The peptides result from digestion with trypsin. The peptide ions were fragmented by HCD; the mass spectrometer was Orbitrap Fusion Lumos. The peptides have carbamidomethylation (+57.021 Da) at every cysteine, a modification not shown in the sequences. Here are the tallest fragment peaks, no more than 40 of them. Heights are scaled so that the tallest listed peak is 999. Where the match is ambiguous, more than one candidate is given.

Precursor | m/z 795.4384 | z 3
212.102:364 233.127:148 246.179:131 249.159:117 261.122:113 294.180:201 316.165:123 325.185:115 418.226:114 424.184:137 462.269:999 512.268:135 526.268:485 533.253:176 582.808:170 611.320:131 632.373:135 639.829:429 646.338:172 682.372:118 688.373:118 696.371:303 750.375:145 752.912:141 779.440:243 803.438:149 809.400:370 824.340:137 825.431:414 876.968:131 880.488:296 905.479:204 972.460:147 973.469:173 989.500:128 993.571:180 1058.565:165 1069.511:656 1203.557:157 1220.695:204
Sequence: AVVFDRHPEIGGLLTFGIPAFK
Conf.: near certain
Close rivals: n/a
Mods: none; Precursor mass error: -5.0 ppm; Matched intensity: 56%; Cleavages seen: 13 of 21; Observed mass: 2383.293 Da; Stretches of unproven order: A1-R6, P8-E9, P19-A20, F21-K22
Identified fragments: y2 (294.18), internal PAF (316.17), y4 (462.27), b9²⁺ (526.27), b10²⁺ (582.81), b11²⁺ (611.32), y6 (632.37), b12²⁺ (639.83), b6 (688.37), b13²⁺ (696.37), b14²⁺ (752.91), y7 (779.44), b15²⁺ (803.44), b7 (825.43), b16²⁺ (876.97), y8 (880.49), b17²⁺ (905.48), y9 (993.57), y12 (1220.70)